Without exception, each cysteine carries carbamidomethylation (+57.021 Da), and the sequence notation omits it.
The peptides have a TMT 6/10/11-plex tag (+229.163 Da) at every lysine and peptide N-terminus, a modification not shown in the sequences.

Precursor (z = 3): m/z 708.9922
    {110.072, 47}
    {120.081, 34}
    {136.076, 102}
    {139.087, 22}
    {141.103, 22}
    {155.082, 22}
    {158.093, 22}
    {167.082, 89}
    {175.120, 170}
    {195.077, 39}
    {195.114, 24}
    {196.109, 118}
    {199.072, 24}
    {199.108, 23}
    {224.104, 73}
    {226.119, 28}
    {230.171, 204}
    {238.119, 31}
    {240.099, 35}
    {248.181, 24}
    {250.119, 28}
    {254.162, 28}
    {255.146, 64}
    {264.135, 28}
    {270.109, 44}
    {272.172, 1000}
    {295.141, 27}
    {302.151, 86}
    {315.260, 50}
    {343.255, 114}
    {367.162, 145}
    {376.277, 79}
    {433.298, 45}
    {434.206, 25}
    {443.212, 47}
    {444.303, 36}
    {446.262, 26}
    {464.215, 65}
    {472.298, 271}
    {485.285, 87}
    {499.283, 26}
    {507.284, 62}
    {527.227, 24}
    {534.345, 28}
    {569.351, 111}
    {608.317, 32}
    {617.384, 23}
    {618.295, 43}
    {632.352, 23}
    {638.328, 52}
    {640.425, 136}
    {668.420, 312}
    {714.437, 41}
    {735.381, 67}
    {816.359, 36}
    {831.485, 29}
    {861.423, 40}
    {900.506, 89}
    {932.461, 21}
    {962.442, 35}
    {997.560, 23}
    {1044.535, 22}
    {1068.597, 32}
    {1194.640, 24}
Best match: LEPVYS(+79.97)PAGS(+79.97)PPPGDPR
Estimated confidence: 0.99
Molecular formula: C86[13C]4H140N21[15N]O33P2
Monoisotopic mass: 2123.9533 Da
Mass error: +0.7 ppm
Share of listed intensity explained: 69%
Cleavages seen: 9 of 16
Protein: Ribosomal protein S6 kinase alpha-4 (Rps6ka4, Q9Z2B9)
Residues: 338-354
Species: Mus musculus
Fragment ions: 272.172 y(2), 668.420 b(4), 472.298 b(2), 230.171 tag ion, 175.120 y(1), 367.162 int(PPGD), 640.425 a(4), 343.255 b(1), 569.351 b(3), 136.076 Imm-Y, 900.506 b(6)-H3PO4, 735.381 y(7), 464.215 int(PPPGD), 255.146 y(2)-NH3, 638.328 y(6), 315.260 a(1), 270.109 int(PGD), 861.423 y(9)-H3PO4, 444.303 a(2), 1068.597 b(8)-H3PO4, 831.485 b(5), 254.162 y(2)-H2O, 226.119 int(PAG), 195.114 int(PP), 997.560 b(7)-H3PO4, 155.082 int(PG), 158.093 y(1)-NH3, 932.461 y(10)-H3PO4

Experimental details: Source species: Mus musculus. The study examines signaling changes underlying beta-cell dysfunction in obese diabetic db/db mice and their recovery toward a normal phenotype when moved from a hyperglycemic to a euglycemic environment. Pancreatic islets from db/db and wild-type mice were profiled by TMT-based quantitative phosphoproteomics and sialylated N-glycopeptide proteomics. Sample conditions: strain: C57BL/6J; material: pancreatic islets.